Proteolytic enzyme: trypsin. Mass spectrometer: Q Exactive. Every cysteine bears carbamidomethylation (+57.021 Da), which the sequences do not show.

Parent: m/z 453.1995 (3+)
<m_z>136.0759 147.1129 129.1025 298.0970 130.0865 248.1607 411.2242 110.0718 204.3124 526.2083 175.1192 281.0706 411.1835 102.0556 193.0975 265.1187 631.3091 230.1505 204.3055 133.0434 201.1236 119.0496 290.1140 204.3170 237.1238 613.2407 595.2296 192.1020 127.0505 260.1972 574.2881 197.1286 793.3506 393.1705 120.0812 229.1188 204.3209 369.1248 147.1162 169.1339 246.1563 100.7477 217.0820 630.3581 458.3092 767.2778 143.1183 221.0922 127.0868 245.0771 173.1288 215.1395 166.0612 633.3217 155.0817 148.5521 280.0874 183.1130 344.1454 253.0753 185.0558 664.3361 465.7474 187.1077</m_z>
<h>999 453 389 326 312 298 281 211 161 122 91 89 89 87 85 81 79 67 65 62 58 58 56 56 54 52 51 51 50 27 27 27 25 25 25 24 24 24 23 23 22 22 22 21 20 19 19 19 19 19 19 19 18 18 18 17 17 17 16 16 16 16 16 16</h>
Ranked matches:
- CHLDSNGYYTK, probability 0.99
Formula: C58H84N16O20S | Calculated mass: 1356.5769 Da | Intensity explained: 76% | Measured neutral mass: 1356.577 Da
Marked peaks: y1 +K at 147.1129, y2 +T at 248.1607, y3 +Y at 411.2242, y4 +Y at 574.2881, y5 +G at 631.3091, b2 +CH at 298.0970, b3 +L at 411.1835, b4 +D at 526.2083, b5 +S at 613.2407, y1-H2O at 129.1025, y1-NH3 at 130.0865, y2-H2O at 230.1505, b2-H2O at 280.0874, b3-H2O at 393.1705, b5-H2O at 595.2296, b7-NH3 at 767.2778, a1 at 133.0434, internal GY-CO at 193.0975, internal LD-CO at 201.1236, internal GY at 221.0922, internal LD at 229.1188, internal YT-CO at 237.1238, internal YT at 265.1187, Imm-H at 110.0718, Imm-Y at 136.0759